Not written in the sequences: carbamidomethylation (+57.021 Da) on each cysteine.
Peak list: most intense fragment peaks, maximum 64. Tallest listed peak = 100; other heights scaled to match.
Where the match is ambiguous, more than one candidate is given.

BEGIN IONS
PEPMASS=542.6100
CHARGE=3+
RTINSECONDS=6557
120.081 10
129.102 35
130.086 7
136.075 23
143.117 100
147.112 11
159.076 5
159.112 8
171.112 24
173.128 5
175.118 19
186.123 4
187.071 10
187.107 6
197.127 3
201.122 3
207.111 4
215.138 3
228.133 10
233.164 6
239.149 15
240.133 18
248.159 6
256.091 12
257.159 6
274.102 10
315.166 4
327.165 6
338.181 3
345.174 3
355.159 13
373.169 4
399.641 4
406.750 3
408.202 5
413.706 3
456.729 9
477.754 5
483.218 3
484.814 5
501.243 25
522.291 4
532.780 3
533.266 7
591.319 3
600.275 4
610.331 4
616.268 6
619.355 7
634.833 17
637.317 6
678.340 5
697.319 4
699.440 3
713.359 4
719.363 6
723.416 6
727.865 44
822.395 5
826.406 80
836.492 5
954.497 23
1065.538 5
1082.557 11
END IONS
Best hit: AVGESVQKPLDYYR isolated at M+1 (fairly confident, 90%)
Monoisotopic mass: 1623.8257 Da; Intensity explained: 66%; Source protein: UDP-glucose 4-epimerase (GALE, Q14376); Protein's organism: Homo sapiens; Precursor neutral mass: 1624.808 Da (M+1 peak); Residues the ladder does not order: A1-V2, P9-L10
Matched peaks:
| m/z | ion |
|---|---|
| 143.117 | a2 |
| 826.406 | y6 |
| 727.865 | y12++ |
| 501.243 | y3 |
| 171.112 | b2 |
| 136.075 | imm(Y) |
| 954.497 | y7 |
| 175.118 | y1 |
| 634.833 | y10++ |
| 256.091 | internal-GES-H2O |
| 1082.557 | y8 |
| 228.133 | b3 |
| 187.071 | internal-GE |
| 274.102 | internal-GES |
| 159.112 | internal-SV-CO |
| 533.266 | y8-NH3++ |
| 257.159 | internal-QK |
| 187.107 | internal-SV |
| 616.268 | y4 |
| 1065.538 | y8-NH3 |
| 159.076 | internal-GE-CO |
| 477.754 | y7++ |
| 315.166 | internal-SVQ |
| 373.169 | internal-VGES |
| 413.706 | y6++ |
| 338.181 | y2 |
| 591.319 | y9++ |
| 532.780 | y8-H2O++ |

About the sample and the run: The sample was prepared from Homo sapiens. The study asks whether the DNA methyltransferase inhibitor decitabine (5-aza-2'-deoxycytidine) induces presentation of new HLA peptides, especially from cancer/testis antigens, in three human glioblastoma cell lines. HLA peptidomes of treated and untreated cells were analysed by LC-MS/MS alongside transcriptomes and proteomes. The sample: material: glioblastoma cell line cells. The experiment used HCD for fragmentation.